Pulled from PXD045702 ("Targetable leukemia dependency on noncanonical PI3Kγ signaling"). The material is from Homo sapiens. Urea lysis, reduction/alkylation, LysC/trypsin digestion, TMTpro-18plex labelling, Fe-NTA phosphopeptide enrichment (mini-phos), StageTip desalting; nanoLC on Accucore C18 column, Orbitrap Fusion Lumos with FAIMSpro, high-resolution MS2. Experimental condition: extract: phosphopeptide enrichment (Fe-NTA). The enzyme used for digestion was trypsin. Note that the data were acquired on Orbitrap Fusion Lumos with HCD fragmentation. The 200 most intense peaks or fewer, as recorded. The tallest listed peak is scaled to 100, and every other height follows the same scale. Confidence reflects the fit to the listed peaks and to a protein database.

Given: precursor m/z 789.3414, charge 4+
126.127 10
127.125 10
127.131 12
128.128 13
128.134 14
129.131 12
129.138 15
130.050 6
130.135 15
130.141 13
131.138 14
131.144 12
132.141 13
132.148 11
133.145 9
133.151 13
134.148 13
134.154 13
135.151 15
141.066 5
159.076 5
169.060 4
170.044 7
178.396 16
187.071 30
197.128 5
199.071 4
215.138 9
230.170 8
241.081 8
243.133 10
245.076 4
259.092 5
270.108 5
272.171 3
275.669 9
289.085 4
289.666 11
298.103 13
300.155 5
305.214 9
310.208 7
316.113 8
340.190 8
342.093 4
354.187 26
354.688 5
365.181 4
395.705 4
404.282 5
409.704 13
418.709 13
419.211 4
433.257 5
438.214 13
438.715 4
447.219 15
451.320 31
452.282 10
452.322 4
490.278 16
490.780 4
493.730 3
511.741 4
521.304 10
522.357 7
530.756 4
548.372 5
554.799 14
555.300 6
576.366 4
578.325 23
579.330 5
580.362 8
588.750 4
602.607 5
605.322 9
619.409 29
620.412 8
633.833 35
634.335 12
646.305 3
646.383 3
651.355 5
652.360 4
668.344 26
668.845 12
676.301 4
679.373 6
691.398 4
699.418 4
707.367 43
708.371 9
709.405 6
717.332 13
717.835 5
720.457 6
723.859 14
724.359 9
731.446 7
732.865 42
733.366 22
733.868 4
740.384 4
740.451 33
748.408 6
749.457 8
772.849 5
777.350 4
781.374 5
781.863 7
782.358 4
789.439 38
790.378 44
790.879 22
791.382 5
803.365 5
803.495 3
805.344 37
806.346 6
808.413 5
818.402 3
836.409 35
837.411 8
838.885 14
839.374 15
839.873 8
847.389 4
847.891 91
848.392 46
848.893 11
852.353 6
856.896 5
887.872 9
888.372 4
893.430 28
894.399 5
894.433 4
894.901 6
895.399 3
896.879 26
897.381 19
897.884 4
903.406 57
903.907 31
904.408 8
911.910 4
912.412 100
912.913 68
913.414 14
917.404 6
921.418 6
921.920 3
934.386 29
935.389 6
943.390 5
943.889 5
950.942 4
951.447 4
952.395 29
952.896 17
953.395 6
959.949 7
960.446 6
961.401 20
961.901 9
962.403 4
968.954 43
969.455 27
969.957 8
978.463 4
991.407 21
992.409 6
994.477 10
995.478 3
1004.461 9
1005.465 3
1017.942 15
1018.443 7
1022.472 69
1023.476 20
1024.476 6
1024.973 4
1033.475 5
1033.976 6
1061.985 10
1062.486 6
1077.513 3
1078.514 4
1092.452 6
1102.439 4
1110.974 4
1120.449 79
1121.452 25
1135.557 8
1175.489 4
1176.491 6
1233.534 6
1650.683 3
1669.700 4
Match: [+304.2071]-FS[+79.9663]GEEGEIEDDES[+79.9663]GTENREEK[+304.2071], probability 98%
Modified residues: a TMTpro tag on the N-terminus, phosphorylation on S2, phosphorylation on S13 and a TMTpro tag on K21 | Monoisotopic mass: 3153.3198 Da | Error: +5.3 ppm | Bonds covered: 18 of 20 | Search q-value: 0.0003 | Protein's organism: Homo sapiens | Measured neutral mass: 3153.336 Da | Order taken from the database: S2-G3, D11-E12
Fragment ions: 912.412 is y13-H3PO4++; 847.891 is y12-H3PO4++; 1120.449 is b7; 1022.472 is b7-H3PO4; 912.913 is y13-H3PO4++ iso1; 848.392 is y12-H3PO4++ iso1; 968.954 is y14-H3PO4++; 707.367 is b4-H3PO4; 732.865 is y10-H3PO4++; 805.344 is b4; 836.409 is b5-H3PO4; 633.833 is y8++; 451.320 is y1; 187.071 is int GE; 952.395 is y13-H2O++; 934.386 is b5; 893.430 is b6-H3PO4; 969.455 is y14-H3PO4++ iso1; 668.344 is y9-H3PO4++; 896.879 is y12++; 1121.452 is b7 iso1; 578.325 is b3-H3PO4; 733.366 is y10-H3PO4++ iso1; 991.407 is b6; 1023.476 is b7-H3PO4 iso1; 961.401 is y13++; 897.381 is y12++ iso1; 952.896 is y13-H2O++ iso1; 490.278 is y5++; 129.138 is reporter; 130.135 is reporter; 1017.942 is y14++; 839.374 is y11++; 135.151 is reporter; 128.134 is reporter; 913.414 is y13-H3PO4++ iso2; 131.138 is reporter; 554.799 is y6++; 134.148 is reporter; 132.141 is reporter; 717.332 is y9++; 128.128 is reporter; 298.103 is int GEE-H2O; 133.151 is reporter; 134.154 is reporter; 130.141 is reporter; 129.131 is reporter; 668.845 is y9-H3PO4++ iso1; 131.144 is reporter; 634.335 is y8++ iso1; 127.131 is reporter; 132.148 is reporter; 848.893 is y12-H3PO4++ iso2; 126.127 is reporter; 521.304 is b2-H3PO4; 452.282 is b1; 127.125 is reporter; 1061.985 is y16-H3PO4++; 243.133 is int EI; 215.138 is int EI-CO; 961.901 is y13++ iso1; 133.145 is reporter; 708.371 is b4-H3PO4 iso1; 887.872 is y12-H2O++; 605.322 is y7++; 305.214 is cleaved tag; 316.113 is int GEE; 837.411 is b5-H3PO4 iso1; 839.873 is y11++ iso1; 969.957 is y14-H3PO4++ iso2; 580.362 is y2; 241.081 is int EE-H2O; 1135.557 is b8-H3PO4; 1018.443 is y14++ iso1; 935.389 is b5 iso1; 1233.534 is b8; 1062.486 is y16-H3PO4++ iso1; 555.300 is y6++ iso1; 1024.476 is b7-H3PO4 iso2; 1092.452 is a7; 806.346 is b4 iso1; 709.405 is y3; 953.395 is y13-H2O++ iso2; 1033.976 is y15-H3PO4++ iso1; 992.409 is b6 iso1; 433.257 is y4++; 772.849 is y10-H2O++; 717.835 is y9++ iso1; 300.155 is int GEI; 259.092 is int EE; 159.076 is int GT; 1033.475 is y15-H3PO4++; 579.330 is b3-H3PO4 iso1; 141.066 is int GT-H2O; 245.076 is int ED; 888.372 is y12-H2O++ iso1; 452.322 is y1 iso1; 777.350 is a4; 962.403 is y13++ iso2; 897.884 is y12++ iso2; 676.301 is b3; 1102.439 is b7-H2O; 894.433 is b6-H3PO4 iso1; 691.398 is y3-H2O; 169.060 is int GE-H2O; 490.780 is y5++ iso1; 1110.974 is y16++; 733.868 is y10-H3PO4++ iso2; 1175.489 is y17++